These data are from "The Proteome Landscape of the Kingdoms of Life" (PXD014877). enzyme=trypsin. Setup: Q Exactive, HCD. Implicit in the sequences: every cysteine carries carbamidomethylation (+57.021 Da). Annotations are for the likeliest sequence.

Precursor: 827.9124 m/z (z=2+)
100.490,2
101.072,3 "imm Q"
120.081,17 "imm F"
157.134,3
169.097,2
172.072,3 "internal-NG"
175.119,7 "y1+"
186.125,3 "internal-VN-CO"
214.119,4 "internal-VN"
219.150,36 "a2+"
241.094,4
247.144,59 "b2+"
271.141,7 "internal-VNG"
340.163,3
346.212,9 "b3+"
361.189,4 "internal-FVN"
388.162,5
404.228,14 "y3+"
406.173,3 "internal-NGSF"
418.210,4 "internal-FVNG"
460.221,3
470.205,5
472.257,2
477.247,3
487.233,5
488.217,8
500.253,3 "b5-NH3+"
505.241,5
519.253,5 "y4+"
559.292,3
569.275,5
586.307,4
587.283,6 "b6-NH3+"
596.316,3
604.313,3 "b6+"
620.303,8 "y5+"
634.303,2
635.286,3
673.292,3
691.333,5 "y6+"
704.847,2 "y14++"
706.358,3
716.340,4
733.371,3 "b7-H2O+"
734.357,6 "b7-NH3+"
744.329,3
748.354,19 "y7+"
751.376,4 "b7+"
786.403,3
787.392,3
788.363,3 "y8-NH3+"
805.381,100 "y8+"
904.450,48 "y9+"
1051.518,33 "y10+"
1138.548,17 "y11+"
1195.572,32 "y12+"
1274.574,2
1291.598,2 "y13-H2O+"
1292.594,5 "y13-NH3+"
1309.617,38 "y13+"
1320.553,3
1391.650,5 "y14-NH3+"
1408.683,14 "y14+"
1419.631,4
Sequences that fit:
  VFVNGSFVGGATDTQR, 0.99
Elemental formula: C72H111N21O24 | Calculated monoisotopic mass: 1653.8111 Da | Precursor mass error: -0.5 ppm | Protein match: Glutaredoxin-2, mitochondrial (GLRX2, A0A8V0YF58) | Location: 104-119 | Protein's organism: Gallus gallus | Neutral mass: 1653.810 Da | Order not shown by the fragments: V1-F2, T14-Q15